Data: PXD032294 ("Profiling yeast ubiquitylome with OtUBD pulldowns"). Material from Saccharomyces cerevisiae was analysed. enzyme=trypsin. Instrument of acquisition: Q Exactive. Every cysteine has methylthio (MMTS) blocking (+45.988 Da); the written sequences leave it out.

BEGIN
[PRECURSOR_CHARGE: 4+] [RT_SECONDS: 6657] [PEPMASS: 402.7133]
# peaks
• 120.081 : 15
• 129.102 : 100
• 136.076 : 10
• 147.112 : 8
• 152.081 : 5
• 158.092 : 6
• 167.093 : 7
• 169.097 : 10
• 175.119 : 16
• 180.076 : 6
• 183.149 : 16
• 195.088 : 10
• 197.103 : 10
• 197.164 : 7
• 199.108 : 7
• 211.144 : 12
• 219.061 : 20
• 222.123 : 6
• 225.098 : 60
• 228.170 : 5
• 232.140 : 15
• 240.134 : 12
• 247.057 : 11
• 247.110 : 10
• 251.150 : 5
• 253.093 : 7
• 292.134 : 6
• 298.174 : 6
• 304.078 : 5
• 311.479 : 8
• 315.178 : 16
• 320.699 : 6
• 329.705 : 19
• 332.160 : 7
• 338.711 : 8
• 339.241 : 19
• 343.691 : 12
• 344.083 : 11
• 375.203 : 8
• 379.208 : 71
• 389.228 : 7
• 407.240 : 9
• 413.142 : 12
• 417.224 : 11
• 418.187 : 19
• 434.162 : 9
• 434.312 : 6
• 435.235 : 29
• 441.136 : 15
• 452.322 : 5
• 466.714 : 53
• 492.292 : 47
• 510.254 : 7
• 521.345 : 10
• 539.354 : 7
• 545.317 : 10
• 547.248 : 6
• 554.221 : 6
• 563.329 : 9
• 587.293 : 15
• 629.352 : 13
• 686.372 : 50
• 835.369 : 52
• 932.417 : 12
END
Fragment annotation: 175.119 = y1 +R | 232.140 = y2 +G | 379.208 = y3 +F | 492.292 = y4 +I | 629.352 = y5 +H | 315.178 = y5++ | 686.372 = y6 +G | 343.691 = y6++ | 835.369 = y7 +C | 418.187 = y7++ | 932.417 = y8 +P | 466.714 = y8++ | 311.479 = y8+++ | 225.098 = b2 +HS | 435.235 = b4 +PI | 563.329 = b5 +K | 338.711 = b6++ +L | 158.092 = y1-NH3 | 417.224 = b4-H2O | 545.317 = b5-H2O | 329.705 = b6-H2O++ | 197.103 = a2 | 407.240 = a4 | 167.093 = int(GH-CO) | 183.149 = int(PI-CO) | 195.088 = int(GH) | 211.144 = int(PI) | 219.061 = int(PC-CO) | 247.057 = int(PC) | 251.150 = int(HI) | 298.174 = int(SPI) | 304.078 = int(PCG) | 339.241 = int(PIK) | 344.083 = int(CGH) | 441.136 = int(PCGH) | 452.322 = int(PIKL) | 554.221 = int(PCGHI) | 120.081 = imm(F)
Suggested sequence: HSPIKLPCGHIFGR
How sure: 0.99
Mods: only the fixed ones | Calculated monoisotopic mass: 1606.8225 Da | Share of listed intensity explained: 71% | Cleavages seen: 11 of 13 | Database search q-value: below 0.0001 | Observed mass: 1606.824 Da | Stretches of unproven order: H1-S2, P3-I4